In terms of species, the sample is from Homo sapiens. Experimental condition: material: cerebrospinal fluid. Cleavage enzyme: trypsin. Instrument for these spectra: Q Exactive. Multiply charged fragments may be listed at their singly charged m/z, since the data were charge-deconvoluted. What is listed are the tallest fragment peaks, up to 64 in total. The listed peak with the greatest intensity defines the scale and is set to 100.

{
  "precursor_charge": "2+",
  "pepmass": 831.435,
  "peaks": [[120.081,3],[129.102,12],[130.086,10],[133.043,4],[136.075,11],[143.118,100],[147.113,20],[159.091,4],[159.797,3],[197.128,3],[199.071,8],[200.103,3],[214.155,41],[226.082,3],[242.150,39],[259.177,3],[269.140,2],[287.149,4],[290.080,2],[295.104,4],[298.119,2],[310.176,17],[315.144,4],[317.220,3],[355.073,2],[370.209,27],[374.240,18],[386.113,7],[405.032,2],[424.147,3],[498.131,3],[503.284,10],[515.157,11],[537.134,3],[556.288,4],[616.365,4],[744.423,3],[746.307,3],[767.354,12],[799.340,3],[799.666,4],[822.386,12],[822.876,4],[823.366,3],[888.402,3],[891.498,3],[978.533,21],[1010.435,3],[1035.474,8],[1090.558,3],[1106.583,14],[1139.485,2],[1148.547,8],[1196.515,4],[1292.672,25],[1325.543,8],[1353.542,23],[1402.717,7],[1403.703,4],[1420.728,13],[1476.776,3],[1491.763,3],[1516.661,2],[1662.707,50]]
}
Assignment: (cam)-IAQWQSFQLEGGLK 0.85
Elemental formula: C76H116N20O22 | Calculated monoisotopic mass: 1660.8573 Da | Intensity explained: 61% | Cleavages seen: 12 of 13 | Residues whose order the peaks leave open: G12-L13
Peak assignments:
120.081  F immonium
129.102  y1-H2O
130.086  y1-NH3
143.118  a1
147.113  y1
159.091  W immonium
200.103  int(AQ)
214.155  a2
242.150  b2
287.149  int(QW-CO)
315.144  int(QW)
317.220  y3
370.209  b3
374.240  y4
503.284  y5
556.288  b4
616.365  y6
744.423  y7
891.498  y8
978.533  y9
1106.583  y10
1292.672  y11
1402.717  y12-H2O
1403.703  y12-NH3
1420.728  y12
1491.763  y13